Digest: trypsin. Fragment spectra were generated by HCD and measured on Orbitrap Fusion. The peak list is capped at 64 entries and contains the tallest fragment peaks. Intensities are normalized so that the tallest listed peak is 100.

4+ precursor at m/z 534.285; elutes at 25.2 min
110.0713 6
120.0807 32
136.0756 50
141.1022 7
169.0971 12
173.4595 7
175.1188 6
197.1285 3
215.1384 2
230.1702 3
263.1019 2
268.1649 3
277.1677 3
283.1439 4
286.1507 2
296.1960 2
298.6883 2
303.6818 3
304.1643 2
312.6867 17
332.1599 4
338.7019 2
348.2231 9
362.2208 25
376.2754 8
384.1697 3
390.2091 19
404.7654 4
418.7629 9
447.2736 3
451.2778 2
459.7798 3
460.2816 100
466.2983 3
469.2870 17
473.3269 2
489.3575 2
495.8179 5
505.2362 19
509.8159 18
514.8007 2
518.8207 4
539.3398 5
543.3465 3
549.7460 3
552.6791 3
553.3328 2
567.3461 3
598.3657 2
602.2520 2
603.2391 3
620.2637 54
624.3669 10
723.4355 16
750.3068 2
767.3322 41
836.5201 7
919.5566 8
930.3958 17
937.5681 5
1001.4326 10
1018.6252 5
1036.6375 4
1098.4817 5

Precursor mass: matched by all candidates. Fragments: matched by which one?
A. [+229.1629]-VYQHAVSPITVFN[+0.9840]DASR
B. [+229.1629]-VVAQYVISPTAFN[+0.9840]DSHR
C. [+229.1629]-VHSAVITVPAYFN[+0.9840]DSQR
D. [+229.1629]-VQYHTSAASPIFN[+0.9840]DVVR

Option C.

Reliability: almost certain
Matched peaks:
y(1)	175.1188
y(3)	390.2091
y(4)	505.2362
y(5)	620.2637
y(6)	767.3322
y(6)++	384.1697
y(7)	930.3958
y(8)	1001.4326
y(9)	1098.4817
y(9)++	549.7460
b(2)	466.2983
b(3)	553.3328
b(3)++	277.1677
b(4)	624.3669
b(4)++	312.6867
b(5)	723.4355
b(5)++	362.2208
b(6)	836.5201
b(6)++	418.7629
b(7)	937.5681
b(7)++	469.2870
b(8)	1036.6375
b(8)++	518.8207
b(9)++	567.3461
y(2)-NH3	286.1507
y(5)-H2O	602.2520
y(5)-NH3	603.2391
y(6)-NH3	750.3068
b(3)-H2O++	268.1649
b(4)-H2O++	303.6818
b(7)-H2O	919.5566
b(7)-H2O++	460.2816
b(8)-H2O	1018.6252
b(8)-H2O++	509.8159
internal-PA-CO	141.1022
internal-PA	169.0971
internal-VP	197.1285
internal-IT	215.1384
internal-FN[+0.9840]	263.1019
internal-PAY	332.1599
imm H	110.0713
imm F	120.0807
imm Y	136.0756
intact tag	230.1702